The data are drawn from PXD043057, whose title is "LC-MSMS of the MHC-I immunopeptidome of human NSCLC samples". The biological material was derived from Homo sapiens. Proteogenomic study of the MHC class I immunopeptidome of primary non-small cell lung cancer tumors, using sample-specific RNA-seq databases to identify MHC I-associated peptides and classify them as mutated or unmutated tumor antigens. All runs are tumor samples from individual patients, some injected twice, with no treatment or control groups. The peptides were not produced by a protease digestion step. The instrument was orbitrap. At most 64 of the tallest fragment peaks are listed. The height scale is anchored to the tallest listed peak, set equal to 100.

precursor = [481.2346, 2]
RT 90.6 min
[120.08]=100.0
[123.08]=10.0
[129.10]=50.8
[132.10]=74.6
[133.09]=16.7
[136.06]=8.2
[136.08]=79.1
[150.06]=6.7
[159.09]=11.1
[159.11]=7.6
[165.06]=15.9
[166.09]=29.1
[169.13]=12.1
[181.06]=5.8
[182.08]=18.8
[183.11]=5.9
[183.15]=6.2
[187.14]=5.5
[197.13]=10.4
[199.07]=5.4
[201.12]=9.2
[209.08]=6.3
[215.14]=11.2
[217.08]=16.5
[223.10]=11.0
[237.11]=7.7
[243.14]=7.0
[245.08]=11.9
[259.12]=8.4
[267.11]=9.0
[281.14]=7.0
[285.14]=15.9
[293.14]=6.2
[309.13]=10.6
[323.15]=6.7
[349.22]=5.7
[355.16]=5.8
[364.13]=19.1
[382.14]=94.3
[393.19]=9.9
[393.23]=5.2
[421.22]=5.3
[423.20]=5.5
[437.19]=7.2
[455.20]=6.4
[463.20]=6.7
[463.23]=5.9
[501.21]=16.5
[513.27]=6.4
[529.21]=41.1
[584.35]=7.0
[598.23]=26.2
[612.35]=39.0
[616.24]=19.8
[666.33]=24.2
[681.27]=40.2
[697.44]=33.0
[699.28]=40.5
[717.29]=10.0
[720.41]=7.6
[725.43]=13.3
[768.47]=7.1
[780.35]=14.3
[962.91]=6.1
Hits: {"DEHFSTLL": 0.99}
Chemical formula: C43H64N10O15 | Precursor mass error: -0.6 ppm | Share of listed intensity explained: 41% | Cleavages seen: 6 of 7 | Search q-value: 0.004 | From protein: Protein cholesin (CHLSN, Q9BRJ6) | Location: 138-145 | Organism: Homo sapiens | Order taken from the database: D1-E2
Explained peaks:
imm(F): 120.08
y1: 132.10
a2: 217.08
b2: 245.08
b3-H2O: 364.13
b3: 382.14
a4: 501.21
b4: 529.21
b5-H2O: 598.23
b5: 616.24
b6-H2O: 699.28
b6: 717.29